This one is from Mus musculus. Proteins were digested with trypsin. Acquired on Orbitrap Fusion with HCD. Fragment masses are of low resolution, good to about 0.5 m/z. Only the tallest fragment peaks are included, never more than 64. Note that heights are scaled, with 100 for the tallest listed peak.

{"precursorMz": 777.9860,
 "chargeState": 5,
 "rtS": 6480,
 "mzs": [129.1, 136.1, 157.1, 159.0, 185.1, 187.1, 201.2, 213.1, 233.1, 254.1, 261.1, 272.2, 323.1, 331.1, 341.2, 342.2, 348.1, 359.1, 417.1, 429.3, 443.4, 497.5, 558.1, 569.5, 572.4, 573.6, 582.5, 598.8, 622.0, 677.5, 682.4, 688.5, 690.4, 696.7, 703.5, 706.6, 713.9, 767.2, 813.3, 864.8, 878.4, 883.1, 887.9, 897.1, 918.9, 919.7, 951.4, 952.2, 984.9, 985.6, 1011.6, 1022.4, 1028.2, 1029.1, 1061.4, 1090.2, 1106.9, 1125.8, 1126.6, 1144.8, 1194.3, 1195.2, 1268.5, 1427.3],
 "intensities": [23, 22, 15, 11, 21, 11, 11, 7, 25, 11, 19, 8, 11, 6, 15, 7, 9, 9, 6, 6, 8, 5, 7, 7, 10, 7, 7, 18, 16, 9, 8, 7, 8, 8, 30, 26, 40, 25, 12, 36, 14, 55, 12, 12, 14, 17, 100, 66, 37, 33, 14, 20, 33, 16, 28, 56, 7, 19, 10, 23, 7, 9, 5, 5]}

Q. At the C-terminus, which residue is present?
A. Arginine (R).

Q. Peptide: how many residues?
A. The peptide has 34 residues.

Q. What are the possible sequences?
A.
#1 SPSSPYSVETPYGFHLDLDFLKYVEEIERGPASR: very high, 99%

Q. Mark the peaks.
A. [(443.4, "y8²⁺"), (572.4, "y10²⁺"), (622.0, "y11²⁺"), (703.5, "y12²⁺"), (1011.6, "y17²⁺"), (1125.8, "y19²⁺"), (1194.3, "y20²⁺"), (864.8, "y22³⁺"), (918.9, "y23³⁺"), (951.4, "y24³⁺"), (984.9, "y25³⁺"), (1028.2, "y26³⁺"), (1090.2, "y28³⁺"), (185.1, "b2"), (272.2, "b3"), (359.1, "b4"), (254.1, "b3-H2O"), (341.2, "b4-H2O"), (688.5, "b7-H2O"), (331.1, "a4"), (157.1, "a2 or y1-H2O"), (136.1, "imm Y")]

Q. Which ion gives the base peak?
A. m/z 951.4 corresponds to y24³⁺, i.e. the last 24 residues (PYGFHLDLDFLKYVEEIERGPASR), charge 3+.

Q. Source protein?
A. KN motif and ankyrin repeat domain-containing protein 3 (Kank3, Q9Z1P7), residues 28 to 61.

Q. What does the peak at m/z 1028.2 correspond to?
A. m/z 1028.2, ion y26³⁺, the last 26 residues (ETPYGFHLDLDFLKYVEEIERGPASR), charge 3+.

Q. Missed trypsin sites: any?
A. 2, C-terminal to K22 and R29.